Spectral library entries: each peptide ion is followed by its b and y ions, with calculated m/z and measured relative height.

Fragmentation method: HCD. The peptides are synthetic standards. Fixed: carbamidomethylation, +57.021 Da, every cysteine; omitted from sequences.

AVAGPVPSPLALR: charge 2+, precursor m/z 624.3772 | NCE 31
171.113|0.14 [b2]
175.119|0.03 [y1]
242.150|0.04 [b3]
299.171|0.04 [b4]
377.235|0.15 [y7²⁺]
396.224|0.06 [b5]
475.295|0.03 [y9²⁺]
495.293|0.04 [b6]
503.806|0.02 [y10²⁺]
539.324|0.01 [y11²⁺]
569.377|0.05 [y5]
656.409|0.03 [y6]
753.462|1.00 [y7]
852.530|0.04 [y8]
949.583|0.21 [y9]
1006.604|0.13 [y10]
1077.641|0.13 [y11]

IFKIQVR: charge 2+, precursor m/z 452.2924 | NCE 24
175.119|0.07 [y1]
261.160|0.28 [b2]
274.187|0.03 [y2]
322.216|0.81 [y5²⁺]
389.255|0.06 [b3]
395.750|0.93 [y6²⁺]
402.246|0.26 [y3]
502.339|0.07 [b4]
515.330|0.67 [y4]
643.425|1.00 [y5]
790.493|0.23 [y6]

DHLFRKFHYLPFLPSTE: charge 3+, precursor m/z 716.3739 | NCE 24
148.060|0.10 [y1]
249.108|0.17 [y2]
253.093|0.01 [b2]
336.140|0.01 [y3]
433.193|0.42 [y4]
546.277|0.02 [y5]
679.362|0.10 [b10²⁺]
790.398|0.02 [y7]
801.422|0.14 [b12²⁺]
857.964|1.00 [b13²⁺]
950.007|0.10 [b15²⁺]
1000.531|0.04 [b16²⁺]

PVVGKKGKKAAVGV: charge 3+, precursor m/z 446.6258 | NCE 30
118.086|0.21 [y1]
175.108|0.37 [y2]
197.128|0.40 [b2]
274.176|0.04 [y3]
296.197|0.06 [b3]
305.208|0.04 [b6²⁺]
333.719|0.03 [b7²⁺]
365.235|0.03 [y8²⁺]
429.282|0.04 [y9²⁺]
481.313|0.04 [b5]
493.329|0.03 [y10²⁺]
497.332|0.03 [b10²⁺]
521.840|0.31 [y11²⁺]
532.851|0.13 [b11²⁺]
544.345|0.04 [y6]
571.374|1.00 [y12²⁺]
582.385|0.37 [b12²⁺]
610.896|0.24 [b13²⁺]
620.909|0.56 [y13²⁺]
729.462|0.10 [y8]
857.557|0.06 [y9]
1042.673|0.04 [y11]